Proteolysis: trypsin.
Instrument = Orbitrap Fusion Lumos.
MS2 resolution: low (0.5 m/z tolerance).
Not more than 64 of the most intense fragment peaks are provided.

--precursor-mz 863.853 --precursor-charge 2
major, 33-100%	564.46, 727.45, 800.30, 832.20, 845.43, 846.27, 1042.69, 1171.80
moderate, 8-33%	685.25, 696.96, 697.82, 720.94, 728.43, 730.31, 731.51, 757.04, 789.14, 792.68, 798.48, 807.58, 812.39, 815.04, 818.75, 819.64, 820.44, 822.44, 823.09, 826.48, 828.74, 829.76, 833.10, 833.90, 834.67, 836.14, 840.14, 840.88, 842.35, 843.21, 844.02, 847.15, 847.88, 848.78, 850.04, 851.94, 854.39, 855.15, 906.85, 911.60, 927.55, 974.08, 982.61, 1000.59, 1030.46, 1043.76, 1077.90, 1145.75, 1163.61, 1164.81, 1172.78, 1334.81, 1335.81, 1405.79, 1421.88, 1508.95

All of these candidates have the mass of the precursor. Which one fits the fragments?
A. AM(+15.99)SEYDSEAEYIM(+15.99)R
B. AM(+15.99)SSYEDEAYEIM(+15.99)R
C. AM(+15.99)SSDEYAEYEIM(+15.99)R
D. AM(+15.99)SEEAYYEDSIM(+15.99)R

B. Matched fragment ions of the b and y series: 9 for A, 15 for B, 11 for C and 7 for D.

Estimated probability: 0.99
Ion assignments: [(564.46, "y4"), (685.25, "b6"), (727.45, "y5"), (728.43, "y5 13C"), (798.48, "y6"), (800.30, "b7"), (828.74, "y13++"), (855.15, "parent-H2O++"), (911.60, "b8-H2O"), (927.55, "y7"), (982.61, "b9-H2O"), (1000.59, "b9"), (1042.69, "y8"), (1043.76, "y8 13C"), (1163.61, "b10"), (1164.81, "b10 13C"), (1171.80, "y9"), (1172.78, "y9 13C"), (1334.81, "y10"), (1335.81, "y10 13C"), (1405.79, "b12"), (1421.88, "y11"), (1508.95, "y12")]